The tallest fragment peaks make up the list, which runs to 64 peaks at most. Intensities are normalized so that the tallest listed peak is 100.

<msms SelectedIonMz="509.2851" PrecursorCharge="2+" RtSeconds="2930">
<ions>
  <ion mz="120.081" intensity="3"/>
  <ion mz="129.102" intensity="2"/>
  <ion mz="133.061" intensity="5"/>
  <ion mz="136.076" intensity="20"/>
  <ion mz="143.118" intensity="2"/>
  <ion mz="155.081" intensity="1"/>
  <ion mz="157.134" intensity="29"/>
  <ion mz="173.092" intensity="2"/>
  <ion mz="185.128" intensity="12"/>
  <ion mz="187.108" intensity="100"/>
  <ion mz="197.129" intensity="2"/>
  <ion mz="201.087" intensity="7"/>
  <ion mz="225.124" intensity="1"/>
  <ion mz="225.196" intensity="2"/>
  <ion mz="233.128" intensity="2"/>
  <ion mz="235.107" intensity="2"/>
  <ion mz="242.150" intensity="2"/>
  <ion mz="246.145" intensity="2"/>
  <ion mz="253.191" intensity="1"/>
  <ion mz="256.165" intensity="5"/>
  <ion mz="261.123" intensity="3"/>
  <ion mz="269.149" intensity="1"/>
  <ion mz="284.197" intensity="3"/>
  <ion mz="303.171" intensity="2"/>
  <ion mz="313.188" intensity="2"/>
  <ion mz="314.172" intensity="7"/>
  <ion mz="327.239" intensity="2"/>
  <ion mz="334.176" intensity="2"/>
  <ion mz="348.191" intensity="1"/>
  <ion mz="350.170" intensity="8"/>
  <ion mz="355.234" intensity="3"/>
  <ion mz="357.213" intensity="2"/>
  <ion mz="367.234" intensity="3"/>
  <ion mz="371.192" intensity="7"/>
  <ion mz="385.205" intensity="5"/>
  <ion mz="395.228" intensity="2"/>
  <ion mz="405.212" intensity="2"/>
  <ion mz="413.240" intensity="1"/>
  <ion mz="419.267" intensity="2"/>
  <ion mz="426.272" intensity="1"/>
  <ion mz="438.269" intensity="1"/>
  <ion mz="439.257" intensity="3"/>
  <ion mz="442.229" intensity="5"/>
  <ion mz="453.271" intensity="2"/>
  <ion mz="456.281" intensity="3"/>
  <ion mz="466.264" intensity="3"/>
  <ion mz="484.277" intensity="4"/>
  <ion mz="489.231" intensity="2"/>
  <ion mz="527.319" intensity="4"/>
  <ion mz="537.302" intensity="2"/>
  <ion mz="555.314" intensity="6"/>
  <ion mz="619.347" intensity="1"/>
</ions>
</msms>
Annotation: 187.108 = y2 +PA, 350.170 = y3 +Y, 185.128 = b2 +AI, 256.165 = b3 +A, 385.205 = b4 +E, 555.314 = b6 +LG, 537.302 = b6-H2O, 157.134 = a2, 357.213 = a4, 527.319 = a6, 173.092 = int. AE-CO, 201.087 = int. AE, 233.128 = int. YP-CO, 261.123 = int. YP, 284.197 = int. LGI, 314.172 = int. IAE, 334.176 = int. GIY, 371.192 = int. AELG, 413.240 = int. ELGI, 136.076 = immonium Y
Sequence: AIAELGIYPA (prob. 98%)
Theoretical neutral mass: 1016.5542 Da
Precursor mass error: +1.4 ppm
Explained intensity: 77%
Backbone bonds with an ion: 6 of 9
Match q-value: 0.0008
Protein: ATP synthase F(1) complex catalytic subunit beta, mitochondrial (Atp5f1b, P56480)
Residues: 388-397
Organism: Mus musculus
Specificity: one end was not made by the enzyme
Stretches of unproven order: A1-I2, L5-G6, P9-A10

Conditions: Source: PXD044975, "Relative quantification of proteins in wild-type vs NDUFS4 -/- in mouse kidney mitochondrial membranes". Origin (species): Mus musculus. The study examines how loss of complex I subunit NDUFS4, in a mouse model of Leigh syndrome, affects complex I structure, assembly and function. This dataset gives label-free relative quantification of proteins in kidney mitochondrial membranes from wild-type and ndufs4 knockout littermates, with repeated injections of one sample per genotype. Recorded for this sample: material: kidney mitochondrial membranes; genotype: Ndufs4 knockout (-/-); health: Leigh syndrome model; time: age 4-5 weeks. The proteins had been digested by trypsin. Instrument: Q Exactive HF; fragmentation: HCD.